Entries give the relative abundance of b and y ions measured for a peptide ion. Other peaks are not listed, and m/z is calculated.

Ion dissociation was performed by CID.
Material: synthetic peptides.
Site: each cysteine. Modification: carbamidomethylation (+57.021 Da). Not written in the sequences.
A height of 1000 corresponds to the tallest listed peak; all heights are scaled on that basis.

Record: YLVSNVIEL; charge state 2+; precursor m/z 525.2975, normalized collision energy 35
261.145[310] "y2"
277.155[97] "b2"
374.229[408] "y3"
376.223[149] "b3"
463.255[90] "b4"
473.297[104] "y4"
577.298[115] "b5"
587.340[43] "y5"
674.372[188] "y6"
676.366[503] "b6"
773.440[65] "y7"
789.451[915] "b7"
886.524[3] "y8"
918.493[1000] "b8"

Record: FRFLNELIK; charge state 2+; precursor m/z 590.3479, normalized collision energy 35
251.665[2] "y4^2"
260.197[188] "y2"
304.177[124] "b2"
373.281[188] "y3"
404.211[84] "b6^2"
451.245[45] "b3"
460.753[96] "b7^2"
502.324[51] "y4"
516.814[62] "y8^2"
517.295[62] "b8^2"
564.329[70] "b4"
616.366[57] "y5"
678.372[86] "b5"
729.451[25] "y6"
807.415[626] "b6"
876.519[247] "y7"
920.499[1000] "b7"
1032.620[17] "y8"
1033.583[884] "b8"

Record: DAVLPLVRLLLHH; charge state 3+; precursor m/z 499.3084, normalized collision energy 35
156.077[16] "y1"
187.071[105] "b2"
203.614[5] "y3^2"
260.156[6] "y4^2"
286.140[299] "b3"
293.136[2] "y2"
394.748[13] "y6^2"
399.224[156] "b4"
406.220[27] "y3"
444.282[11] "y7^2"
496.277[1] "b5"
519.304[5] "y4"
545.853[14] "b10^2"
549.351[725] "y9^2"
605.893[1000] "y10^2"
609.361[5] "b6"
632.388[13] "y5"
655.427[910] "y11^2"
670.924[25] "b12^2"
690.946[4] "y12^2"
708.429[5] "b7"
864.530[2] "b8"
977.614[2] "b9"
1090.698[1] "b10"

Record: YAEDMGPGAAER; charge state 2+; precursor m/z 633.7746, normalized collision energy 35
235.108[119] "b2"
300.659[17] "y6^2"
304.162[62] "y2"
329.169[16] "y7^2"
364.150[81] "b3"
375.199[197] "y3"
394.690[21] "y8^2"
446.236[67] "y4"
452.203[1] "y9^2"
479.177[152] "b4"
503.257[36] "y5"
516.724[117] "y10^2"
552.243[50] "y11^2"
600.310[507] "y6"
610.218[371] "b5"
657.331[1000] "y7"
667.239[183] "b6"
764.292[10] "b7"
788.372[270] "y8"
821.313[32] "b8"
892.351[108] "b9"
903.399[291] "y9"
963.388[45] "b10"
1032.442[225] "y10"
1092.430[48] "b11"
1103.479[67] "y11"

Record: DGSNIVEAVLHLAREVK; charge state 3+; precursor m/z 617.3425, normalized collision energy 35
173.056[1] "b2"
246.181[65] "y2"
260.088[33] "b3"
266.166[1] "y4^2"
301.685[5] "y5^2"
358.227[6] "y6^2"
374.131[35] "b4"
375.224[6] "y3"
426.756[17] "y7^2"
483.298[24] "y8^2"
487.215[178] "b5"
531.325[46] "y4"
532.832[41] "y9^2"
568.291[106] "b11^2"
568.351[106] "y10^2"
586.283[22] "b6"
602.362[10] "y5"
624.833[2] "b12^2"
632.872[372] "y11^2"
660.351[1] "b13^2"
682.406[1000] "y12^2"
715.326[10] "b7"
715.446[10] "y6"
738.402[2] "b14^2"
738.948[400] "y13^2"
786.363[6] "b8"
795.970[628] "y14^2"
802.923[174] "b15^2"
839.486[332] "y15^2"
852.457[16] "b16^2"
852.505[16] "y7"
885.431[2] "b9"
965.589[2] "y8"
998.515[2] "b10"
1135.574[2] "b11"
1135.695[2] "y10"
1264.737[1] "y11"

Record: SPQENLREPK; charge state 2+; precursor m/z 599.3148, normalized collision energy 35
185.092[16] "b2"
244.166[333] "y2"
313.151[27] "b3"
321.700[1] "y5^2"
373.208[20] "y3"
378.722[10] "y6^2"
442.193[82] "b4"
443.243[18] "y7^2"
477.736[30] "b8^2"
507.272[192] "y8^2"
526.262[67] "b9^2"
529.309[116] "y4"
555.799[456] "y9^2"
556.236[456] "b5"
642.393[82] "y5"
669.320[22] "b6"
756.436[248] "y6"
825.421[118] "b7"
885.479[242] "y7"
954.464[1000] "b8"
1013.537[96] "y8"
1051.517[48] "b9"
1110.590[1] "y9"

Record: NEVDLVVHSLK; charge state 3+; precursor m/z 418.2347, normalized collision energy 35
147.113[4] "y1"
174.118[1] "y3^2"
242.648[10] "y4^2"
244.093[124] "b2"
260.197[5] "y2"
292.182[34] "y5^2"
341.716[70] "y6^2"
343.161[35] "b3"
347.229[11] "y3"
453.738[5] "b8^2"
455.771[376] "y8^2"
458.188[9] "b4"
484.288[18] "y4"
497.254[10] "b9^2"
505.306[1000] "y9^2"
553.796[113] "b10^2"
569.827[87] "y10^2"
571.272[23] "b5"
583.356[27] "y5"
670.341[8] "b6"
682.425[9] "y6"
795.509[4] "y7"
910.536[2] "y8"
993.500[1] "b9"

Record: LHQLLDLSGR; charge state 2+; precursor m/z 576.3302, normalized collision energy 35
175.119[3] "y1"
232.140[13] "y2"
251.150[519] "b2"
303.192[1] "b5^2"
319.172[58] "y3"
330.687[3] "y6^2"
379.209[229] "b3"
417.248[1] "b7^2"
432.257[216] "y4"
451.259[7] "y8^2"
489.274[2] "b9^2"
492.293[113] "b4"
519.788[401] "y9^2"
547.283[198] "y5"
605.377[117] "b5"
660.367[233] "y6"
720.404[169] "b6"
773.452[394] "y7"
833.488[57] "b7"
901.510[1000] "y8"
920.520[35] "b8"
977.541[6] "b9"
1038.569[3] "y9"

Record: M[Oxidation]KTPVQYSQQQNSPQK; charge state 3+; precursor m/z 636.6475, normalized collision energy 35
275.171[18] "y2"
276.138[66] "b2"
287.153[4] "y5^2"
287.157[4] "b5^2"
351.182[116] "y6^2"
351.186[116] "b6^2"
372.224[482] "y3"
377.185[87] "b3"
415.212[87] "y7^2"
432.718[259] "b7^2"
459.256[420] "y4"
476.234[248] "b8^2"
479.241[118] "y8^2"
522.757[312] "y9^2"
540.263[332] "b9^2"
573.299[517] "y5"
573.307[517] "b5"
604.289[1000] "y10^2"
604.292[1000] "b10^2"
668.318[594] "y11^2"
668.322[594] "b11^2"
701.358[682] "y6"
701.365[682] "b6"
717.852[40] "y12^2"
725.343[739] "b12^2"
766.379[156] "y13^2"
768.859[1000] "b13^2"
816.902[137] "y14^2"
817.386[137] "b14^2"
829.416[402] "y7"
864.428[239] "b7"
881.415[660] "b15^2"
951.460[122] "b8"
957.475[178] "y8"
1044.507[152] "y9"
1079.519[69] "b9"
1207.570[96] "y10"
1207.578[96] "b10"
1335.629[2] "y11"
1335.636[2] "b11"
1449.679[1] "b12"

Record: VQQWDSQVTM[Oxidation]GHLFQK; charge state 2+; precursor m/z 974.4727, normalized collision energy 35
275.171[56] "y2"
356.193[149] "b3"
422.240[323] "y3"
489.247[232] "y8^2"
535.324[266] "y4"
542.272[183] "b4"
602.811[87] "y10^2"
646.327[140] "y11^2"
657.299[195] "b5"
672.383[208] "y5"
703.840[115] "y12^2"
707.314[133] "b12^2"
729.404[534] "y6"
744.331[130] "b6"
796.880[254] "y13^2"
837.391[221] "b14^2"
860.909[607] "y14^2"
872.390[254] "b7"
876.440[271] "y7"
901.420[281] "b15^2"
924.939[271] "y15^2"
977.487[42] "y8"
1072.506[118] "b9"
1076.556[637] "y9"
1204.614[81] "y10"
1219.541[124] "b10"
1276.563[210] "b11"
1291.646[1000] "y11"
1406.673[547] "y12"
1413.622[148] "b12"
1526.706[386] "b13"
1592.753[192] "y13"
1673.774[385] "b14"
1720.811[87] "y14"
1801.833[20] "b15"

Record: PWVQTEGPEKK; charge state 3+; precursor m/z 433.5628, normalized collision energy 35
138.108[10] "y2^2"
147.113[70] "y1"
251.155[129] "y4^2"
275.208[455] "y2"
279.666[969] "y5^2"
284.139[567] "b2"
344.187[27] "y6^2"
383.208[194] "b3"
394.711[137] "y7^2"
404.250[42] "y3"
458.740[53] "y8^2"
501.303[278] "y4"
508.275[767] "y9^2"
511.266[392] "b4"
558.325[1000] "y5"
576.788[31] "b10^2"
601.314[922] "y10^2"
612.314[182] "b5"
687.367[167] "y6"
741.357[196] "b6"
788.415[125] "y7"
798.378[69] "b7"
916.473[17] "y8"
1015.542[3] "y9"
1024.473[38] "b9"

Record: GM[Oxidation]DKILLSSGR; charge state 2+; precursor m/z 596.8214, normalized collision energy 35
175.119[19] "y1"
205.064[27] "b2"
232.140[32] "y2"
260.148[17] "y5^2"
281.139[1] "b5^2"
316.690[1] "y6^2"
319.172[67] "y3"
320.091[100] "b3"
373.232[26] "y7^2"
394.223[9] "b7^2"
406.204[396] "y4"
437.279[200] "y8^2"
437.739[200] "b8^2"
448.186[113] "b4"
481.255[17] "b9^2"
494.793[167] "y9^2"
519.289[427] "y5"
561.270[330] "b5"
568.311[100] "y10^2"
632.373[1000] "y6"
674.354[173] "b6"
745.457[681] "y7"
787.438[200] "b7"
873.552[141] "y8"
874.470[79] "b8"
961.502[26] "b9"
988.579[142] "y9"
1018.524[31] "b10"